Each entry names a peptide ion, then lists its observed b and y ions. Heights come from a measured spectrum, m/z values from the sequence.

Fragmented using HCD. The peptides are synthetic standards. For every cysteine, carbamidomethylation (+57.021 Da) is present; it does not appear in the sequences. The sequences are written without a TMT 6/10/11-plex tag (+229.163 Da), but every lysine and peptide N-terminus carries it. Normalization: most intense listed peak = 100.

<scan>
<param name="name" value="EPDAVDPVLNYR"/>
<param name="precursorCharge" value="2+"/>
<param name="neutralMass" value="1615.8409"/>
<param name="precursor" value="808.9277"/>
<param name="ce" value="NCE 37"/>
<peaks>
  <Peak MZ="1258.643" ab="11" label="y(11)"/>
  <Peak MZ="1161.590" ab="1" label="y(10)"/>
  <Peak MZ="1052.546" ab="3" label="b(8)"/>
  <Peak MZ="1046.563" ab="9" label="y(9)"/>
  <Peak MZ="975.526" ab="1" label="y(8)"/>
  <Peak MZ="953.478" ab="1" label="b(7)"/>
  <Peak MZ="876.457" ab="3" label="y(7)"/>
  <Peak MZ="856.425" ab="34" label="b(6)"/>
  <Peak MZ="761.430" ab="100" label="y(6)"/>
  <Peak MZ="741.398" ab="6" label="b(5)"/>
  <Peak MZ="642.330" ab="10" label="b(4)"/>
  <Peak MZ="571.292" ab="20" label="b(3)"/>
  <Peak MZ="565.309" ab="2" label="y(4)"/>
  <Peak MZ="456.266" ab="1" label="b(2)"/>
  <Peak MZ="452.225" ab="3" label="y(3)"/>
  <Peak MZ="359.213" ab="43" label="b(1)"/>
  <Peak MZ="338.182" ab="4" label="y(2)"/>
  <Peak MZ="175.119" ab="11" label="y(1)"/>
</peaks>
</scan>

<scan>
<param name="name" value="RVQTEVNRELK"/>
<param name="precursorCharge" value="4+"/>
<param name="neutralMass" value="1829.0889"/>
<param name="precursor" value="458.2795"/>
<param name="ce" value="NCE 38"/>
<peaks>
  <Peak MZ="843.489" ab="4" label="b(5)"/>
  <Peak MZ="727.917" ab="2" label="b(10)²⁺"/>
  <Peak MZ="722.920" ab="9" label="y(10)²⁺"/>
  <Peak MZ="673.385" ab="8" label="y(9)²⁺"/>
  <Peak MZ="671.375" ab="2" label="b(9)²⁺"/>
  <Peak MZ="618.402" ab="27" label="y(3)"/>
  <Peak MZ="609.356" ab="49" label="y(8)²⁺"/>
  <Peak MZ="558.832" ab="51" label="y(7)²⁺"/>
  <Peak MZ="528.804" ab="39" label="b(7)²⁺"/>
  <Peak MZ="494.311" ab="68" label="y(6)²⁺"/>
  <Peak MZ="489.360" ab="55" label="y(2)"/>
  <Peak MZ="485.614" ab="5" label="b(10)³⁺"/>
  <Peak MZ="485.340" ab="22" label="b(2)"/>
  <Peak MZ="471.782" ab="36" label="b(6)²⁺"/>
  <Peak MZ="447.919" ab="15" label="b(9)³⁺"/>
  <Peak MZ="444.777" ab="31" label="y(5)²⁺"/>
  <Peak MZ="422.248" ab="62" label="b(5)²⁺"/>
  <Peak MZ="404.905" ab="22" label="b(8)³⁺"/>
  <Peak MZ="387.755" ab="7" label="y(4)²⁺"/>
  <Peak MZ="386.271" ab="2" label="b(1)"/>
  <Peak MZ="376.276" ab="100" label="y(1)"/>
  <Peak MZ="357.727" ab="7" label="b(4)²⁺"/>
  <Peak MZ="307.203" ab="6" label="b(3)²⁺"/>
  <Peak MZ="245.184" ab="2" label="y(2)²⁺"/>
  <Peak MZ="243.174" ab="4" label="b(2)²⁺"/>
  <Peak MZ="193.639" ab="12" label="b(1)²⁺"/>
</peaks>
</scan>

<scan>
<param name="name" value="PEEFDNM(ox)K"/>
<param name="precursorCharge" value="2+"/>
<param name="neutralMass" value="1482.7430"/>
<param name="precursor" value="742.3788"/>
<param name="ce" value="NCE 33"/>
<peaks>
  <Peak MZ="1108.482" ab="5" label="b(7)"/>
  <Peak MZ="1028.492" ab="11" label="y(6)"/>
  <Peak MZ="961.446" ab="11" label="b(6)"/>
  <Peak MZ="899.449" ab="12" label="y(5)"/>
  <Peak MZ="847.404" ab="100" label="b(5)"/>
  <Peak MZ="752.381" ab="8" label="y(4)"/>
  <Peak MZ="732.377" ab="18" label="b(4)"/>
  <Peak MZ="637.354" ab="48" label="y(3)"/>
  <Peak MZ="585.308" ab="41" label="b(3)"/>
  <Peak MZ="523.311" ab="5" label="y(2)"/>
  <Peak MZ="456.266" ab="49" label="b(2)"/>
  <Peak MZ="376.276" ab="29" label="y(1)"/>
</peaks>
</scan>

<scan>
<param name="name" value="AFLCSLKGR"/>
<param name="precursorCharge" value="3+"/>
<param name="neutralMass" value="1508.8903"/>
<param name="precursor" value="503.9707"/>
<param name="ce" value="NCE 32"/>
<peaks>
  <Peak MZ="1062.629" ab="4" label="y(7)"/>
  <Peak MZ="949.545" ab="9" label="y(6)"/>
  <Peak MZ="921.507" ab="7" label="b(6)"/>
  <Peak MZ="808.422" ab="34" label="b(5)"/>
  <Peak MZ="789.514" ab="10" label="y(5)"/>
  <Peak MZ="721.390" ab="23" label="b(4)"/>
  <Peak MZ="668.397" ab="91" label="b(8)²⁺"/>
  <Peak MZ="639.886" ab="100" label="b(7)²⁺"/>
  <Peak MZ="605.352" ab="78" label="y(8)²⁺"/>
  <Peak MZ="589.398" ab="5" label="y(3)"/>
  <Peak MZ="561.360" ab="61" label="b(3)"/>
  <Peak MZ="531.818" ab="18" label="y(7)²⁺"/>
  <Peak MZ="475.276" ab="14" label="y(6)²⁺"/>
  <Peak MZ="448.276" ab="55" label="b(2)"/>
  <Peak MZ="395.261" ab="13" label="y(5)²⁺"/>
  <Peak MZ="351.745" ab="6" label="y(4)²⁺"/>
  <Peak MZ="301.207" ab="26" label="b(1)"/>
  <Peak MZ="295.203" ab="6" label="y(3)²⁺"/>
  <Peak MZ="232.140" ab="8" label="y(2)"/>
  <Peak MZ="175.119" ab="26" label="y(1)"/>
</peaks>
</scan>

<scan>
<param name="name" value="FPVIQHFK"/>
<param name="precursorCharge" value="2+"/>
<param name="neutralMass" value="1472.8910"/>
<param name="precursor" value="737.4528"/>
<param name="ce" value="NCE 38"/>
<peaks>
  <Peak MZ="1097.667" ab="60" label="y(7)"/>
  <Peak MZ="1000.614" ab="6" label="y(6)"/>
  <Peak MZ="951.561" ab="20" label="b(6)"/>
  <Peak MZ="901.546" ab="20" label="y(5)"/>
  <Peak MZ="814.502" ab="34" label="b(5)"/>
  <Peak MZ="788.462" ab="24" label="y(4)"/>
  <Peak MZ="686.444" ab="23" label="b(4)"/>
  <Peak MZ="660.403" ab="62" label="y(3)"/>
  <Peak MZ="573.360" ab="29" label="b(3)"/>
  <Peak MZ="549.337" ab="22" label="y(7)²⁺"/>
  <Peak MZ="523.344" ab="67" label="y(2)"/>
  <Peak MZ="474.291" ab="14" label="b(2)"/>
  <Peak MZ="451.276" ab="8" label="y(5)²⁺"/>
  <Peak MZ="377.239" ab="100" label="b(1)"/>
  <Peak MZ="376.276" ab="72" label="y(1)"/>
</peaks>
</scan>